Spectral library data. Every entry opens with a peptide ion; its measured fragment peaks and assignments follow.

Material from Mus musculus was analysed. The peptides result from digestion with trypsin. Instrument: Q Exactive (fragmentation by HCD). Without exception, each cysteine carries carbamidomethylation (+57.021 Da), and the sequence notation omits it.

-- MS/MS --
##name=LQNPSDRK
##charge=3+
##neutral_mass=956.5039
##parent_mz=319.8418
1) (70.030,48)
2) (70.063,10)
3) (70.066,414) (imm P)
4) (72.082,41)
5) (83.061,23)
6) (83.817,17)
7) (84.045,158) (imm Q-17)
8) (84.081,158) (imm K-17)
9) (84.828,15)
10) (84.910,13)
11) (86.092,36)
12) (86.097,999) (imm L/I)
13) (86.117,20)
14) (87.056,39) (imm N)
15) (88.040,19) (imm D)
16) (91.782,44)
17) (101.072,46) (imm Q)
18) (101.108,23) (imm K)
19) (102.056,20)
20) (104.053,48)
21) (105.623,17)
22) (110.072,207)
23) (112.051,26)
24) (112.088,30) (imm R-17)
25) (115.087,16)
26) (115.095,16)
27) (129.065,18)
28) (129.103,77) (y1-18)
29) (130.087,37) (y1-17)
30) (131.118,79)
31) (136.076,61)
32) (144.518,17)
33) (147.113,64) (y1)
34) (152.111,51) (y2(2+))
35) (157.097,26) (int(PS-28))
36) (158.092,24)
37) (175.119,61)
38) (181.061,45)
39) (185.092,18) (int(PS))
40) (197.104,30)
41) (197.129,66)
42) (198.087,52)
43) (223.108,24)
44) (225.099,44)
45) (225.123,21) (b2-17)
46) (226.083,72)
47) (230.623,36)
48) (242.150,51) (b2)
49) (243.110,44) (int(QN))
50) (275.121,26)
51) (279.055,29)
52) (285.181,26)
53) (292.663,28) (y5-18(2+))
54) (297.065,67)
55) (299.160,22)
56) (301.667,216) (y5(2+))
57) (303.215,56) (y2)
58) (327.662,20)
59) (358.688,59) (y6(2+))
60) (361.675,20)
61) (363.188,42)
62) (377.173,24)
63) (391.697,19)
64) (405.692,42)
65) (409.228,25)
66) (412.196,26)
67) (412.694,31)
68) (413.712,63) (y7-18(2+))
69) (414.205,231) (y7-17(2+))
70) (418.242,53) (y3)
71) (460.244,47)
72) (474.231,44)
73) (505.274,80) (y4)
74) (598.315,22)
75) (602.327,149) (y5)
76) (807.337,23)
How sure: 99%

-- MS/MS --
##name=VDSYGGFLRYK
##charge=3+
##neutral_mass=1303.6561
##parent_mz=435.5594
1) (91.785,310)
2) (95.998,71)
3) (96.194,84)
4) (98.984,282)
5) (102.055,92)
6) (116.071,190)
7) (120.081,679) (imm F)
8) (129.102,330) (y1-18)
9) (130.065,192)
10) (130.086,219) (y1-17)
11) (136.075,999) (imm Y)
12) (143.117,120)
13) (147.112,211) (y1)
14) (157.083,264)
15) (157.133,271)
16) (159.091,90)
17) (169.097,225)
18) (170.061,111)
19) (173.128,113)
20) (175.072,89)
21) (175.119,124)
22) (177.102,96)
23) (185.165,134)
24) (187.107,305) (a2)
25) (194.629,79)
26) (215.103,274) (b2)
27) (215.139,100)
28) (223.108,644)
29) (243.133,100)
30) (254.860,88)
31) (260.444,82)
32) (295.103,80)
33) (301.142,81)
34) (310.177,95) (y2)
35) (320.127,112)
36) (325.101,87)
37) (339.827,263)
38) (348.119,97)
39) (378.169,158)
40) (378.834,93)
41) (397.172,112)
42) (420.738,203) (y7(2+))
43) (500.733,115)
44) (502.272,199) (y8(2+))
45) (502.772,241) (y8(2+) iso1)
46) (509.235,182)
47) (514.290,121)
48) (530.727,89)
49) (545.789,96) (y9(2+))
50) (546.287,219)
51) (579.360,199) (y4)
52) (603.302,101) (y10(2+))
53) (603.800,111) (y10(2+) iso1)
54) (609.319,124)
55) (631.821,103)
56) (687.447,95)
57) (726.428,138) (y5)
58) (783.445,143) (y6)
59) (840.470,722) (y7)
60) (1332.273,102)
How sure: 99%

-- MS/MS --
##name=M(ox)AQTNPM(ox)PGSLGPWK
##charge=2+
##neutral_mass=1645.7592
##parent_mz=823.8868
1) (127.086,49)
2) (136.076,35)
3) (147.113,54) (y1)
4) (155.081,87) (b2-64)
5) (175.118,38)
6) (184.639,46)
7) (191.085,226) (a2)
8) (200.102,47) (int(AQ))
9) (217.062,60)
10) (219.079,204) (b2)
11) (230.113,78) (int(QT))
12) (236.105,57)
13) (238.082,58)
14) (244.092,60)
15) (245.095,141) (int(PM(ox)))
16) (263.286,59)
17) (271.075,56)
18) (283.108,53)
19) (283.139,200) (b3-64)
20) (295.143,45)
21) (347.138,580) (b3)
22) (384.190,81) (b4-64)
23) (414.926,61)
24) (430.174,119) (b4-18)
25) (430.245,95) (y3)
26) (431.744,54)
27) (443.996,56)
28) (448.184,164) (b4)
29) (481.203,61)
30) (482.367,58)
31) (487.265,351) (y4)
32) (527.195,93)
33) (543.275,137) (y10(2+))
34) (544.217,166) (b5-18)
35) (545.197,75) (b5-17)
36) (562.228,151) (b5)
37) (600.358,120)
38) (687.387,79) (y6)
39) (792.385,100)
40) (815.377,142) (precursor-17(2+))
41) (817.162,75)
42) (841.455,833) (y8)
43) (1021.551,541) (y10-64)
44) (1085.542,999) (y10)
45) (1102.625,75)
46) (1108.488,81)
47) (1135.596,136)
48) (1199.592,269) (y11)
49) (1236.660,124)
50) (1237.626,93)
51) (1300.638,236) (y12)
How sure: 99%

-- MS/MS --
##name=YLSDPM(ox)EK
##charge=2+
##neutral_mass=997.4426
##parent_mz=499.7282
1) (70.066,237) (imm P)
2) (72.081,79)
3) (74.061,61)
4) (84.045,85) (imm E-18)
5) (84.081,99) (imm K-17)
6) (86.097,418) (imm L/I)
7) (86.468,31)
8) (91.784,103)
9) (98.031,27)
10) (98.654,29)
11) (101.071,63)
12) (102.055,44) (imm E)
13) (110.071,62)
14) (115.087,33)
15) (117.740,27)
16) (119.716,29)
17) (120.081,42)
18) (120.765,26)
19) (129.102,83) (y1-18)
20) (130.086,34) (y1-17)
21) (130.636,30)
22) (136.075,999) (imm Y)
23) (136.084,27)
24) (143.117,46)
25) (147.112,58) (y1)
26) (150.791,29)
27) (152.055,39)
28) (173.128,38)
29) (175.119,99)
30) (185.093,35)
31) (187.144,603)
32) (193.096,49)
33) (200.138,32)
34) (215.138,336)
35) (246.816,36)
36) (249.159,589) (a2)
37) (272.169,70)
38) (277.154,94) (b2)
39) (282.108,36)
40) (316.185,58)
41) (341.684,174)
42) (345.224,96)
43) (383.203,68)
44) (392.209,99)
45) (430.241,90)
46) (456.244,128) (y4-64)
47) (493.742,67)
48) (508.288,81)
49) (520.242,340) (y4)
50) (585.314,70)
51) (591.322,45)
52) (658.300,101) (y6-64)
53) (682.361,292)
54) (722.302,207) (y6)
55) (723.296,74) (b6)
56) (734.831,37)
57) (783.408,143)
58) (987.339,37)
How sure: 95%

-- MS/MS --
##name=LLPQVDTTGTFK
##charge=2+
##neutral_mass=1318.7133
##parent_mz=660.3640
1) (91.779,55)
2) (91.785,59)
3) (101.071,71) (imm Q)
4) (101.698,31)
5) (102.056,96)
6) (110.072,43)
7) (115.087,168)
8) (120.081,205) (imm F)
9) (129.066,84)
10) (129.102,465) (y1-18)
11) (130.086,104) (y1-17)
12) (136.075,129)
13) (141.102,34)
14) (142.296,39)
15) (143.118,148)
16) (147.113,254) (y1)
17) (157.060,35)
18) (169.098,46)
19) (174.087,38)
20) (175.119,185)
21) (178.987,37)
22) (183.148,35)
23) (185.129,39)
24) (185.165,76)
25) (194.976,34)
26) (196.144,44)
27) (197.128,39)
28) (198.124,116) (int(PQ-28))
29) (199.181,463) (a2)
30) (201.123,79)
31) (202.081,32)
32) (205.096,40)
33) (213.088,40)
34) (213.160,58)
35) (214.154,140)
36) (215.138,54)
37) (217.081,37) (int(DT))
38) (225.122,71)
39) (226.084,43)
40) (226.119,652) (int(PQ))
41) (227.175,140) (b2)
42) (228.134,62) (int(QV))
43) (230.114,51)
44) (232.111,61)
45) (235.108,59)
46) (242.186,79)
47) (257.162,49)
48) (263.102,94)
49) (272.171,72)
50) (294.180,113) (y2)
51) (311.172,64)
52) (312.155,65)
53) (315.166,60)
54) (322.316,51)
55) (325.187,114) (int(PQV))
56) (373.211,35)
57) (376.188,48) (y7-18(2+))
58) (397.246,43)
59) (425.240,46)
60) (425.431,39)
61) (440.212,92) (int(PQVD))
62) (452.251,74) (y4)
63) (489.749,74) (y9-18(2+))
64) (538.770,284) (y10-17(2+))
65) (547.279,999) (y10(2+))
66) (553.301,59) (y5)
67) (629.357,49)
68) (638.776,62)
69) (654.343,124) (y6)
70) (710.391,58)
71) (747.398,48)
72) (764.376,62)
73) (769.370,218) (y7)
74) (808.390,53)
75) (812.922,164)
76) (868.439,523) (y8)
77) (869.895,64)
78) (877.467,74)
79) (979.475,59) (y9-17)
80) (996.495,77) (y9)
81) (997.489,93)
82) (1093.563,212) (y10)
83) (1094.542,153)
How sure: 99%